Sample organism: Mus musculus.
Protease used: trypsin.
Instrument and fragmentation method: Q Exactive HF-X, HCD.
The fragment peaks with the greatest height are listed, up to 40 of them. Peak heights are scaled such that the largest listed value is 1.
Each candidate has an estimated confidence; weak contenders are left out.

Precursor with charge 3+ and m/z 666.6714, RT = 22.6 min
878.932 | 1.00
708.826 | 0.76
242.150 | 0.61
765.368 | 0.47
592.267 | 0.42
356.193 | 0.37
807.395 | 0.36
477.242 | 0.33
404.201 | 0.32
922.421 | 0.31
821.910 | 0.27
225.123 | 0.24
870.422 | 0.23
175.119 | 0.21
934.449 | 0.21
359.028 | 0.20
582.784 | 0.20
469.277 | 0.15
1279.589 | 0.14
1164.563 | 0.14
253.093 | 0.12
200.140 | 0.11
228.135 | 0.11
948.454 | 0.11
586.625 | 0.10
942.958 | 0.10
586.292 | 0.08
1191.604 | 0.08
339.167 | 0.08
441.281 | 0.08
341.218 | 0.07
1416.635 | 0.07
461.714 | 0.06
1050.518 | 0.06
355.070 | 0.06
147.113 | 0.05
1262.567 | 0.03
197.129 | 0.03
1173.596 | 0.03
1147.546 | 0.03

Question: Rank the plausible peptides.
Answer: LQNLLHDNKDSKDNTSR - 99%

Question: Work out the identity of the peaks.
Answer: y1 at 175.12, y4 at 477.24, y5 at 592.27, y7 at 807.40, y7^2 at 404.20, y8 at 922.42, y8^2 at 461.71, y9 at 1050.52, y10 at 1164.56, y10^2 at 582.78, y11 at 1279.59, y12 at 1416.64, y12^2 at 708.83, y13^2 at 765.37, y14^2 at 821.91, y15^2 at 878.93, y15^3 at 586.29, y16^2 at 942.96, b2 at 242.15, b3 at 356.19, b4 at 469.28, b10 at 1191.60, y11-NH3 at 1262.57, y15-NH3^2 at 870.42, y16-NH3^2 at 934.45, b2-NH3 at 225.12, b3-NH3 at 339.17, b10-H2O at 1173.60, a4 at 441.28, internal NL-CO at 200.14, internal NL at 228.14, internal HD at 253.09, internal NLL at 341.22, y15^3 13C at 586.63